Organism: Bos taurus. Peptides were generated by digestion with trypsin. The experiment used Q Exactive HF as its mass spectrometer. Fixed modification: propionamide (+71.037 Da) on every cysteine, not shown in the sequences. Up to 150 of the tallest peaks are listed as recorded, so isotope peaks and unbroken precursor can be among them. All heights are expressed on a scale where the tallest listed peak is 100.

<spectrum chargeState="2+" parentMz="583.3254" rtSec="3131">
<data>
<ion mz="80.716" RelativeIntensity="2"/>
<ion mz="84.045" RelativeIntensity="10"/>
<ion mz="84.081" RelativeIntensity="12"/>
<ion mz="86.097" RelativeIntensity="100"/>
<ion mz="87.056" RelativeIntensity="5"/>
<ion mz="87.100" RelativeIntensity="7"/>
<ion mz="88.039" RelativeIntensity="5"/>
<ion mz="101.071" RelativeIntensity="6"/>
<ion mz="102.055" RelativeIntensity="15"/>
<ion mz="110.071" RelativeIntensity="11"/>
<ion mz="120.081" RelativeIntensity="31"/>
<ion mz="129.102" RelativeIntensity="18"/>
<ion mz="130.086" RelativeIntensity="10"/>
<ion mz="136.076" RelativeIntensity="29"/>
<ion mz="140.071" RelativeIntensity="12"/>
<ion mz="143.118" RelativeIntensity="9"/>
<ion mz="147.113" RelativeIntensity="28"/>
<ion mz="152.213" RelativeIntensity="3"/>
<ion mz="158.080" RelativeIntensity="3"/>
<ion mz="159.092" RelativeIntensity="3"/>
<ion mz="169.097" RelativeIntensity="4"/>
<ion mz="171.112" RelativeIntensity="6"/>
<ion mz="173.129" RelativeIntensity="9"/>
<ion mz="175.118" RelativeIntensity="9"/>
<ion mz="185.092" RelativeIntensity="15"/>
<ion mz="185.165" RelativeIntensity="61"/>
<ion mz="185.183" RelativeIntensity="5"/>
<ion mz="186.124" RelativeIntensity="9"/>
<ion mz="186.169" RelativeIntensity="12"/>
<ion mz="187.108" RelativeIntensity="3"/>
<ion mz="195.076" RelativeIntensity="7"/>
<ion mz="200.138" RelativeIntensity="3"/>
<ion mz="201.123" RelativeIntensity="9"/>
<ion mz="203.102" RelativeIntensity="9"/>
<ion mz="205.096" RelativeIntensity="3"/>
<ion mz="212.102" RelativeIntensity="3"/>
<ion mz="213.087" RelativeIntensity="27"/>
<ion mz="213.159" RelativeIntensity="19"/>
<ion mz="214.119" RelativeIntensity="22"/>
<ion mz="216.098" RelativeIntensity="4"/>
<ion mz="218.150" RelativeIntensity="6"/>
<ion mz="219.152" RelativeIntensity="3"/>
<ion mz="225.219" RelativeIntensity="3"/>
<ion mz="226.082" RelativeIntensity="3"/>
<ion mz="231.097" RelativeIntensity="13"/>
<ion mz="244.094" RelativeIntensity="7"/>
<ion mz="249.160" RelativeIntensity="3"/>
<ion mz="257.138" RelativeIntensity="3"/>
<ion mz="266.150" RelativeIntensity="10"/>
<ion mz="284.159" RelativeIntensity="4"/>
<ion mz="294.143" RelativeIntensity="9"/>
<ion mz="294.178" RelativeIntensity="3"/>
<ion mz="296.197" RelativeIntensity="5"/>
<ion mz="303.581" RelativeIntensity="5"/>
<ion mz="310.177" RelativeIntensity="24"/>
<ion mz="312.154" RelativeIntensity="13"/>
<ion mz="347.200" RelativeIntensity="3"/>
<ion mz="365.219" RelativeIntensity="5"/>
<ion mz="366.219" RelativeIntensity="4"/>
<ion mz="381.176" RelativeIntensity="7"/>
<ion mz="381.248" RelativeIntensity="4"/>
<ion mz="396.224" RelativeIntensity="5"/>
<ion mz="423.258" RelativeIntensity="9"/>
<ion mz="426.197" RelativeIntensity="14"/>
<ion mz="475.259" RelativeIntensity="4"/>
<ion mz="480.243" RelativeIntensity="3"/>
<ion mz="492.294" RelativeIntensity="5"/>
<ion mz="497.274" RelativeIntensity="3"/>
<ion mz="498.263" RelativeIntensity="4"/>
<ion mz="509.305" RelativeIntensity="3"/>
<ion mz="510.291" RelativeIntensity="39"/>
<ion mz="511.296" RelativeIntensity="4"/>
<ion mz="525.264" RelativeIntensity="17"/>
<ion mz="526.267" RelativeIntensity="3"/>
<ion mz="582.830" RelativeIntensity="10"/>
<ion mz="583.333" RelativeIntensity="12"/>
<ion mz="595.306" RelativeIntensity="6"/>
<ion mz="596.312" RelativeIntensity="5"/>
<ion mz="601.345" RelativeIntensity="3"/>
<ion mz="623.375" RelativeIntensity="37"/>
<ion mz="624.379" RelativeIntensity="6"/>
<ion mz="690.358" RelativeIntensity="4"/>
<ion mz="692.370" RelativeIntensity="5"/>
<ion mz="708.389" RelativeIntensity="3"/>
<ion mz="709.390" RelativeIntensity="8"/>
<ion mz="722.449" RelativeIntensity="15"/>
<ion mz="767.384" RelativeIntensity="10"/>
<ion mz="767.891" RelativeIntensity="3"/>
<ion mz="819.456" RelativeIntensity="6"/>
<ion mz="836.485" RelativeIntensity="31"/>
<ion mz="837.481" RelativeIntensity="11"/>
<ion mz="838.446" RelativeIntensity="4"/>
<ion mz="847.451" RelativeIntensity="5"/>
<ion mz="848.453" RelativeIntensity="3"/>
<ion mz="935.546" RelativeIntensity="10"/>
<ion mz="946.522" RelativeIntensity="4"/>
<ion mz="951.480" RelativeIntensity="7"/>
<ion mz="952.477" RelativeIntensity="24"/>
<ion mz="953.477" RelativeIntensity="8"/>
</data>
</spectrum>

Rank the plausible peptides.
  ETVNVISLYK 99%

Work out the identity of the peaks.
84.045 E-18 immonium
84.081 K-17 immonium
86.097 L/I immonium
87.056 N immonium
87.100 L/I immonium iso1
102.055 a1
129.102 y1-18
130.086 y1-17
136.076 Y immonium
147.113 y1
173.129 int(TV-28)
185.165 int(VI-28)
186.124 int(VN-28)
186.169 int(VI-28) iso1
201.123 int(TV)
203.102 a2
213.087 b2-18
213.159 int(VI)
214.119 int(VN)
231.097 b2
310.177 y2
312.154 b3-18
423.258 y3
426.197 b4-18
510.291 y4
511.296 y4 iso1
525.264 b5-18
526.267 b5-18 iso1
623.375 y5
624.379 y5 iso1
722.449 y6
819.456 y7-17
836.485 y7
935.546 y8

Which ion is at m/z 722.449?
The peak at m/z 722.449 comes from y6, that is, the last 6 residues (VISLYK), charge 1+.